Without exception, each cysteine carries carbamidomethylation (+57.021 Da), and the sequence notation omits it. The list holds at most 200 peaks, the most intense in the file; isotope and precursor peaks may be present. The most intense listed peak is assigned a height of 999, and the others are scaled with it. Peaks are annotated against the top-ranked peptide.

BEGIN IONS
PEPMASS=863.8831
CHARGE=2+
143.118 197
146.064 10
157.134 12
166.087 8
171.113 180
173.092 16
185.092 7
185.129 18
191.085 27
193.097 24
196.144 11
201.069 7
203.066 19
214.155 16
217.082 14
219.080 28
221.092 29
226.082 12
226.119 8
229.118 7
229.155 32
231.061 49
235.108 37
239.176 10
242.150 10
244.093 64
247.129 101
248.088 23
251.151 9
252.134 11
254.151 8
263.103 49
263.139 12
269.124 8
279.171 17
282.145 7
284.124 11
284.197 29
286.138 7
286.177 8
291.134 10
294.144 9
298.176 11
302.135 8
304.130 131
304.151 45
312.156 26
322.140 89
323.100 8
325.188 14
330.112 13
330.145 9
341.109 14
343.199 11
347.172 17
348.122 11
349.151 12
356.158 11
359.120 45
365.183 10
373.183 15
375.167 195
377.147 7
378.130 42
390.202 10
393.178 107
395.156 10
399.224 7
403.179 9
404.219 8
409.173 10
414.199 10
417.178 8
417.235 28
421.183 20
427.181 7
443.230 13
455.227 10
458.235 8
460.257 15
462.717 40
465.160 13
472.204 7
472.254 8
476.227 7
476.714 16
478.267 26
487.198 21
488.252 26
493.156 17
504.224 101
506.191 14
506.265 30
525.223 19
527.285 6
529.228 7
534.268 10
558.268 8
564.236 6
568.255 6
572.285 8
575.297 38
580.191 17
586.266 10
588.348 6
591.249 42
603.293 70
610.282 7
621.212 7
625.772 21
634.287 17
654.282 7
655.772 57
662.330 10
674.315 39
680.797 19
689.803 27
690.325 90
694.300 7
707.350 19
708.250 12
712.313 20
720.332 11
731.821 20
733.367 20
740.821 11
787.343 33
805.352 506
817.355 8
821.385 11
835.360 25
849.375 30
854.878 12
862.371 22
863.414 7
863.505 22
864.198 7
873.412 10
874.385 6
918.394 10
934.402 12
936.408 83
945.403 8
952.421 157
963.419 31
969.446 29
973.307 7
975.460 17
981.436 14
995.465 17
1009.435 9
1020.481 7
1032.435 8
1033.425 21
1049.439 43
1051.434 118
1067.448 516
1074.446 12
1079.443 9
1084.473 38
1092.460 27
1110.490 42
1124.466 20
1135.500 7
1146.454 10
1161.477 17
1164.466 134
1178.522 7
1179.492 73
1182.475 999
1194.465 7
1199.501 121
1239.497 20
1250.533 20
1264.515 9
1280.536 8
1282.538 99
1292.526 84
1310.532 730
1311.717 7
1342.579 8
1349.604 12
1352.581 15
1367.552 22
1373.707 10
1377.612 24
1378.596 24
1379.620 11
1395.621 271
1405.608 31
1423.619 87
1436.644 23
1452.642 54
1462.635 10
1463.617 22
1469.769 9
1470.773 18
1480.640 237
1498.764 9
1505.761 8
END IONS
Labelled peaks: 247.129 = y2 +LD, 304.151 = y3 +G, 417.235 = y4 +I, 1124.466 = y10, 219.080 = b2 +MS, 348.122 = b3 +E, 504.224 = b4 +R, 603.293 = b5 +V, 690.325 = b6 +S, 805.352 = b7 +D, 403.179 = b7^2, 952.421 = b8 +F, 476.714 = b8^2, 1067.448 = b9 +D, 1182.475 = b10 +D, 1310.532 = b11 +Q, 655.772 = b11^2, 1423.619 = b12 +I, 712.313 = b12^2, 1480.640 = b13 +G, 740.821 = b13^2, 229.118 = y2-H2O, 286.138 = y3-H2O, 399.224 = y4-H2O, 527.285 = y5-H2O, 201.069 = b2-H2O, 330.112 = b3-H2O, 487.198 = b4-NH3, 586.266 = b5-NH3, 787.343 = b7-H2O, 934.402 = b8-H2O, 1049.439 = b9-H2O, 525.223 = b9-H2O^2, 1164.466 = b10-H2O, 1292.526 = b11-H2O, 1405.608 = b12-H2O, 1462.635 = b13-H2O, 1463.617 = b13-NH3, 731.821 = b13-H2O^2, 191.085 = a2, 476.227 = a4, 575.297 = a5, 662.330 = a6, 1282.538 = a11, 1395.621 = a12, 1452.642 = a13, 854.878 = prec-H2O^2, 143.118 = int(IG-CO), 171.113 = int(IG), 203.066 = int(SD), 214.155 = int(QI-CO), 217.082 = int(SE), 231.061 = int(DD), 235.108 = int(DF-CO), 242.150 = int(QI), 244.093 = int(DQ), 263.103 = int(DF), 284.124 = int(VSD-H2O), 284.197 = int(IGL), 302.135 = int(VSD), 359.120 = int(DDQ), 373.183 = int(SER), 378.130 = int(DFD), 414.199 = int(DQIG), 458.235 = int(RVSD), 465.160 = int(SDFD), 472.204 = int(DDQI), 472.254 = int(SERV), 493.156 = int(DFDD), 506.191 = int(FDDQ)
Best candidate: MSERVSDFDDQIGLD
P(correct): 99%
Could also be: none found
Modified residues: none | Molecular formula: C71H111N19O29S | Calculated mass: 1725.7516 Da | Explained intensity: 68% | Cleavages seen: 12 of 14 | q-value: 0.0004 | Source protein: Complex I-49kD (nduf-2.2, Q22800) | Position in protein: 49-63 | Termini: one end was not made by the enzyme

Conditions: Sample: Caenorhabditis elegans. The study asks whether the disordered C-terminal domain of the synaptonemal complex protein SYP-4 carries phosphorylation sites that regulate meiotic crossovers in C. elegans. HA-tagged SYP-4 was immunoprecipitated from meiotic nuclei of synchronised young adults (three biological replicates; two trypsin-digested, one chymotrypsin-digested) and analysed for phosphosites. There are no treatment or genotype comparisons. Meiotic nuclei isolated from young adults; anti-HA immunoprecipitation of SYP-4::HA, SDS-PAGE, in-gel trypsin or chymotrypsin digestion; nanoLC C18 (HSS T3) coupled to Orbitrap Fusion Lumos, positive mode, data-dependent MS/MS; Mascot search with phospho (STY). Conditions of this sample: strain: syp-4::ha(ie29); gfp::cosa-1(meIs8); genotype: HA-tagged SYP-4, GFP-tagged COSA-1; material: meiotic nuclei from germline; time: young adult (48 hours after L1); medium: peptone-enriched nematode growth medium with E. coli OP50; treatment: bait: anti-HA antibody (SYP-4::HA); extract: anti-HA immunoprecipitation, in-gel digestion. Cleavage enzyme: chymotrypsin.